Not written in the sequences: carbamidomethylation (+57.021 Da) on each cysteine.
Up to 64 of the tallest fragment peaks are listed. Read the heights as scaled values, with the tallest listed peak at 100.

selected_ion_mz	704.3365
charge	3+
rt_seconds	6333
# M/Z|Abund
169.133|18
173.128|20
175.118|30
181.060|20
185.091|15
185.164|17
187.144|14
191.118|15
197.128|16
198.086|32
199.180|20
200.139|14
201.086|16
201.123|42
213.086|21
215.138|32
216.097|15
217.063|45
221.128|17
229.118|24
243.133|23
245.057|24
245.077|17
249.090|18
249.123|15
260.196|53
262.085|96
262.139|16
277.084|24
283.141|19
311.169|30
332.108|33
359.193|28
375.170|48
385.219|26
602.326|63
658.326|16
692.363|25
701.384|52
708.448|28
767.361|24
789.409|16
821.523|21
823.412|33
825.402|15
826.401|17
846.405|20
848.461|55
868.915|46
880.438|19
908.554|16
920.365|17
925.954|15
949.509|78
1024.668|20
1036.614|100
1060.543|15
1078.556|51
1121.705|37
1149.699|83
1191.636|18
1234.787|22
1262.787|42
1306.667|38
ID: M(ox)NLSDEVDLETFVSRPDK - near certain
Chemical formula: C89H143N23O34S; Monoisotopic mass: 2109.9889 Da; Error: -0.6 ppm; Matched intensity: 37%; Cleavages seen: 11 of 17; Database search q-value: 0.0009; Precursor neutral mass: 2109.988 Da; Stretches of unproven order: M1-N2, D5-V7, F12-V13, S14-R15, D17-K18
What each peak is:
b2-CH4SO 198.09
b2-NH3 245.06
b2 262.09
y2 262.14
b3-CH4SO 311.17
internal-SDE 332.11
y3 359.19
b3 375.17
y5 602.33
y14^2+ 825.40
y7 848.46
y15^2+ 868.92
b8 920.37
y8 949.51
y9-H2O 1060.54
y9 1078.56
y10 1191.64
y11 1306.67

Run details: The protease used was trypsin. Run on Q Exactive.